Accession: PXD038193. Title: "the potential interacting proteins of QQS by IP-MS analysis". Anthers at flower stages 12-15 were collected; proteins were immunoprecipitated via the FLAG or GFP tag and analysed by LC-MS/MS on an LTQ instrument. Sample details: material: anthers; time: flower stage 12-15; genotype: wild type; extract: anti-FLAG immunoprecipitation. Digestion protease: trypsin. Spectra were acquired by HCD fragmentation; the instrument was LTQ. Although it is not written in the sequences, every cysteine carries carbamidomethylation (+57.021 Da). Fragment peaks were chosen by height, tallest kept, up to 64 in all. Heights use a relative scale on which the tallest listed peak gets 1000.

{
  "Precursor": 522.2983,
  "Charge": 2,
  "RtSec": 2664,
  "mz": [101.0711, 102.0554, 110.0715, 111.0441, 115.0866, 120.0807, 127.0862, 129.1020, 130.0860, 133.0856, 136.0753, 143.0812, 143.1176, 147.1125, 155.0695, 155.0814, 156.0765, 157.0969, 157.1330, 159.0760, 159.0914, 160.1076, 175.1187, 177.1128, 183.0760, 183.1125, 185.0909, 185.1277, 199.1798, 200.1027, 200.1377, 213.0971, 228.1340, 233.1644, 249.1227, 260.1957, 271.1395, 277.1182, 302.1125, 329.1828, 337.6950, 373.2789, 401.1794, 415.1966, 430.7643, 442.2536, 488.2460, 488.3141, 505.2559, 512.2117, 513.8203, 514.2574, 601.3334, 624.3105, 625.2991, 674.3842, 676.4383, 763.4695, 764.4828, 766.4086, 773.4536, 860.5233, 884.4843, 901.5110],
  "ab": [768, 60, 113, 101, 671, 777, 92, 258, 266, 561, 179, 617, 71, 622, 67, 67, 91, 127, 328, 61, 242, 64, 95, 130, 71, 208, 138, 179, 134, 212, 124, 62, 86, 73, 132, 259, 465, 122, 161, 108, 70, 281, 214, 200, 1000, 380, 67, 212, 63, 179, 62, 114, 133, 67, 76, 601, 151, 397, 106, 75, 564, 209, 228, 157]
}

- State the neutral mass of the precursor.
  1042.582 Da = 2 × (m/z − 1.00728).

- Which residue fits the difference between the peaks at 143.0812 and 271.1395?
  The gap is 128.0583, which matches glutamine (Q), residue mass 128.0586.

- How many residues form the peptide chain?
  It contains 9 residues.

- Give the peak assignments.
  imm(Q) = 101.07, a2+ = 115.09, y1-H2O+ = 129.10, y1-NH3+ = 130.09, b2+ = 143.08, y1+ = 147.11, imm(W) = 159.09, y2+ = 260.20, b3+ = 271.14, y5-NH3++ = 329.18, y5++ = 337.70, y3+ = 373.28, internal VWD = 401.18, internal WDL = 415.20, y7-H2O++ = 442.25, y5+ = 674.38, y6+ = 773.45, y7-NH3+ = 884.48, y7+ = 901.51

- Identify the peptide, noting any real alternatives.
  AAQVWDLIK 0.99

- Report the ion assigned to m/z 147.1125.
  m/z 147.1125, ion y1+, the last residue (K), charge 1+.

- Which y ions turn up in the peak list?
  y1, y2, y3, y5, y6 and y7.